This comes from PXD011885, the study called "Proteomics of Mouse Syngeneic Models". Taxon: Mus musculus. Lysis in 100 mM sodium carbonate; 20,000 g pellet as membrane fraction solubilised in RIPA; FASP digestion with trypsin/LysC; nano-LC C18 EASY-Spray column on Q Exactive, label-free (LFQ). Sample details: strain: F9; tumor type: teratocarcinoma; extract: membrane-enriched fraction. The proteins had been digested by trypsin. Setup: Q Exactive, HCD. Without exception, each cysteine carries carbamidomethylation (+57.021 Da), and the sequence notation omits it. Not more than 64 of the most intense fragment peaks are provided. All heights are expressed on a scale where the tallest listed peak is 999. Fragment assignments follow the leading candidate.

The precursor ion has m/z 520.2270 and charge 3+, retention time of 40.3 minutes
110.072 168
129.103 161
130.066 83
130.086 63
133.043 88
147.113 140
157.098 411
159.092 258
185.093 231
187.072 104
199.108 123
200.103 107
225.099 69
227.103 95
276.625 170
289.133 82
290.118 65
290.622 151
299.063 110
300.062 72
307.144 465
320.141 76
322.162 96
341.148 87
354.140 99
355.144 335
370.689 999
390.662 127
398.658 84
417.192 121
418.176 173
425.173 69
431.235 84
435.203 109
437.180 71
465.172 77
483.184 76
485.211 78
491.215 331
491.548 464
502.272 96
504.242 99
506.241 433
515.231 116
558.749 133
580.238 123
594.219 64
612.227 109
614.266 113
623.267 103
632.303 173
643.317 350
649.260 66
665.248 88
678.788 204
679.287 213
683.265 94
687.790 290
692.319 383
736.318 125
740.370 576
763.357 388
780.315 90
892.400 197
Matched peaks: 307.14: y2 | 491.55: y12(3+) 13C | 506.24: y4 | 157.10: a2 | 763.36: y6 | 692.32: y5 | 491.22: y12(3+) | 687.79: y11(2+) | 159.09: Imm-W | 185.09: b2 | 679.29: y11-H2O(2+) 13C | 678.79: y11-H2O(2+) | 892.40: y7 | 418.18: y3-NH3 | 110.07: Imm-H | 129.10: y1-H2O | 147.11: y1 | 558.75: y9(2+) | 736.32: y12(2+) | 199.11: PE-CO internal | 580.24: PEESH internal | 417.19: y3-H2O | 515.23: y8(2+) | 614.27: y10-H2O(2+) | 435.20: y3 | 200.10: AQ internal | 623.27: y10(2+) | 354.14: ESH internal | 227.10: PE internal | 133.04: Imm-C(cam) | 398.66: b7(2+) | 289.13: y2-H2O | 483.18: EESH internal | 225.10: SH internal | 649.26: b6-H2O | 290.12: y2-NH3 | 130.09: y1-NH3
Call: SPEESHEAWAQCK, probability 99%
Elemental formula: C65H95N19O24S | Mass error: +4.7 ppm | Matched intensity: 60% | Organism: Mus musculus | Precursor neutral mass: 1557.659 Da | Stretches of unproven order: none